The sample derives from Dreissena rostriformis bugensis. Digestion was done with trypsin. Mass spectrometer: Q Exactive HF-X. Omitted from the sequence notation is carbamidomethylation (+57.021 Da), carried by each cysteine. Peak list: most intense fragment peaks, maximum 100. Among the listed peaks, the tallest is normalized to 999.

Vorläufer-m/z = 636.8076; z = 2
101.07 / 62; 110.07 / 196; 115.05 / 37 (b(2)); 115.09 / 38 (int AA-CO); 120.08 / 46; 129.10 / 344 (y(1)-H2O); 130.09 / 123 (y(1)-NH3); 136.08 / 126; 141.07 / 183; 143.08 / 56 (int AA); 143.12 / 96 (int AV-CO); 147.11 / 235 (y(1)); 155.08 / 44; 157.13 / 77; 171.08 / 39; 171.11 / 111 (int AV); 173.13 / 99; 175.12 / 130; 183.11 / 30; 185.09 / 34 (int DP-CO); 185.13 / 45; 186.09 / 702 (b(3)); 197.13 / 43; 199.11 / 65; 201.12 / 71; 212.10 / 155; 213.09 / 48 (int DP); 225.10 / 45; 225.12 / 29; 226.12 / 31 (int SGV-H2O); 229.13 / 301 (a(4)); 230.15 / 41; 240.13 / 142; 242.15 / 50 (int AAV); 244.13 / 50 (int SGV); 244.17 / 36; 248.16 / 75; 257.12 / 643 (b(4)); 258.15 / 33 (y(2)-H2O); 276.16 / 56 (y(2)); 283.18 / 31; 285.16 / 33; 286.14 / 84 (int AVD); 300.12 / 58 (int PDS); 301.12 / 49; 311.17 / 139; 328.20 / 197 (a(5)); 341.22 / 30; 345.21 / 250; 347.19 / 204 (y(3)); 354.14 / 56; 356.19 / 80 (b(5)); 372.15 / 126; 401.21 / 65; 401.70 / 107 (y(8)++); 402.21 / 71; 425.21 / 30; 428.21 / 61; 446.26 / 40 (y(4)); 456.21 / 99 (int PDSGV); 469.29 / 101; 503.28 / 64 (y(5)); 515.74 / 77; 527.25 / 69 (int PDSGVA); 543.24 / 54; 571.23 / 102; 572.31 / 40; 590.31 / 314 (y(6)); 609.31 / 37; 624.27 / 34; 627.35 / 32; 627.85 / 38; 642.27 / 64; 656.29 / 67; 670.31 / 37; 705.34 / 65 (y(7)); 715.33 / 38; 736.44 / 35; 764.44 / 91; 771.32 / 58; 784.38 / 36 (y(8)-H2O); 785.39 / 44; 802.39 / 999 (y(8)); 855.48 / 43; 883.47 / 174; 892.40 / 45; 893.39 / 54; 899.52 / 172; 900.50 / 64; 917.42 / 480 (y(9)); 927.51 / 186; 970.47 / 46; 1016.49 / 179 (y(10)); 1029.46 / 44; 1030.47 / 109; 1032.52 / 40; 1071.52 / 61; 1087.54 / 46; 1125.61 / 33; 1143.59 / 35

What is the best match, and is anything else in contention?
1. GGAAVDPDSGVAEK (firm, 99%)

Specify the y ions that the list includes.
y1, y2, y3, y4, y5, y6, y7, y8, y9 and y10.

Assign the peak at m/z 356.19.
m/z 356.19: b(5), the first 5 residues (GGAAV), charge 1+.